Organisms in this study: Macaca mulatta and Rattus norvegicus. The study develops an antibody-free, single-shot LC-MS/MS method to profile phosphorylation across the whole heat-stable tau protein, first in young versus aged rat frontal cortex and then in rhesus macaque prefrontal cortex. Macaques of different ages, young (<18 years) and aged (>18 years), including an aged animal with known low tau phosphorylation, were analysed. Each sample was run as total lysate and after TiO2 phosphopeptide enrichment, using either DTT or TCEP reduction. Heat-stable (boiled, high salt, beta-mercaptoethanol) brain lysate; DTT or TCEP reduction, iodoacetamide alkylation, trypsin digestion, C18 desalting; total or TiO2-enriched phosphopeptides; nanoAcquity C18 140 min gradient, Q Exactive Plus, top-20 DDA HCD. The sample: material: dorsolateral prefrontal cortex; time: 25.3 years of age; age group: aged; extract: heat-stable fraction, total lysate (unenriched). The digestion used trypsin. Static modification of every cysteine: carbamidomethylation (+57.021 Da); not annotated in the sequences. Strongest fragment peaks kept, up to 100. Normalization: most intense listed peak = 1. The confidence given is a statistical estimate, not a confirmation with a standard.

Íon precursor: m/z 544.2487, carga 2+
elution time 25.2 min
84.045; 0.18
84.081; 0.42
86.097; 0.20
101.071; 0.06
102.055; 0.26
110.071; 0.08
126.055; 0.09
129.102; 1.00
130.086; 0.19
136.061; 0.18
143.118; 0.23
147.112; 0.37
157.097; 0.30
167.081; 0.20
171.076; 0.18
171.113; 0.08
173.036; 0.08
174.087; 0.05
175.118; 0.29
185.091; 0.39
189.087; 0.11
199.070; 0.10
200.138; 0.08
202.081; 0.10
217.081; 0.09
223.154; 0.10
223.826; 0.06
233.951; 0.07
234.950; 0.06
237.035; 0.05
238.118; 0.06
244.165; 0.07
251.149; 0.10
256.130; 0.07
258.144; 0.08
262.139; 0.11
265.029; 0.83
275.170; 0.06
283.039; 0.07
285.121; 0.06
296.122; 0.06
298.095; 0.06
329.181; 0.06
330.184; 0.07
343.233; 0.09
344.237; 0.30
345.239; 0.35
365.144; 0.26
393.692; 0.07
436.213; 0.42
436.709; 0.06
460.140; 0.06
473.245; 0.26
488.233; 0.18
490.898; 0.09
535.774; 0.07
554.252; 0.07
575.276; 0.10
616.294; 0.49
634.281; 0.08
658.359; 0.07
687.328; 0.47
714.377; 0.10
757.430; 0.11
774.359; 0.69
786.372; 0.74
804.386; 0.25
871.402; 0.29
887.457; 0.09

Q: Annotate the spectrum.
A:
84.05: imm E-H2O
84.08: imm K-NH3
102.06: a1
129.10: y1-H2O
130.09: y1-NH3
147.11: y1
189.09: a2
199.07: b2-H2O
217.08: b2
238.12: internal PSA-H2O
256.13: internal PSA
262.14: y2
296.12: b3-H2O
436.21: y9²⁺
488.23: y4
616.29: y6
687.33: y7
774.36: y8

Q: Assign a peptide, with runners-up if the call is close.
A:
- ESPSAAGPEDK	secure, 99%

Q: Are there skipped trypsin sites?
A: Count: 0.

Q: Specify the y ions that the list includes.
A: y1, y2, y4, y6, y7, y8 and y9.

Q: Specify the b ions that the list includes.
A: b2.